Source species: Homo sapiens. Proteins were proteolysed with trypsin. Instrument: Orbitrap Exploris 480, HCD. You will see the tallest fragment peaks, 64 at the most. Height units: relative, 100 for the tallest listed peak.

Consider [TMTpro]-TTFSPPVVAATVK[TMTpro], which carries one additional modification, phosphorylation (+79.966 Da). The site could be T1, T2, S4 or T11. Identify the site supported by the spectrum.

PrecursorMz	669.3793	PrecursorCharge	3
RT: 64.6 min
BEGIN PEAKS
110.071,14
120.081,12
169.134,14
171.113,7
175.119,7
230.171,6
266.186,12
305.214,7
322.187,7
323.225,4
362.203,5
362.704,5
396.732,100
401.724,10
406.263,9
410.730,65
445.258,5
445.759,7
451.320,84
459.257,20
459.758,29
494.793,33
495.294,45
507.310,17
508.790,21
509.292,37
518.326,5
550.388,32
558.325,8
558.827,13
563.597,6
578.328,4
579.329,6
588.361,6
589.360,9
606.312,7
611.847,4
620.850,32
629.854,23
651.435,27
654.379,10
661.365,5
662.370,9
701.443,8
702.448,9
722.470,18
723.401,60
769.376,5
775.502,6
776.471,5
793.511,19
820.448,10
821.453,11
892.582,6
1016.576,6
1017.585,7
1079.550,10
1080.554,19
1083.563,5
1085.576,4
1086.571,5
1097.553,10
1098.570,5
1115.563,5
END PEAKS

It is S4, and not T2, that fits b2 at 507.310 and b3 at 654.379. When tested against b1 at 406.263, b2 at 507.310 and b3 at 654.379, the placement at S4 holds and the placement at T1 does not. Modification at S4 explains y3 at 651.435, y4 at 722.470 and y5 at 793.511; modification at T11 does not. Site: S4. Peptide: [TMTpro]-TTFS[Phospho]PPVVAATVK[TMTpro].

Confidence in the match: near certain
Marked peaks: 451.320 -> y1 | 723.401 -> b4-H3PO4 | 550.388 -> y2 | 651.435 -> y3 | 793.511 -> y5 | 722.470 -> y4 | 507.310 -> b2 | 120.081 -> Imm-F | 654.379 -> b3 | 820.448 -> b5-H3PO4 | 406.263 -> b1 | 305.214 -> intact tag | 1017.585 -> b7-H3PO4 M+1 | 775.502 -> y5-H2O | 1016.576 -> b7-H3PO4 | 892.582 -> y6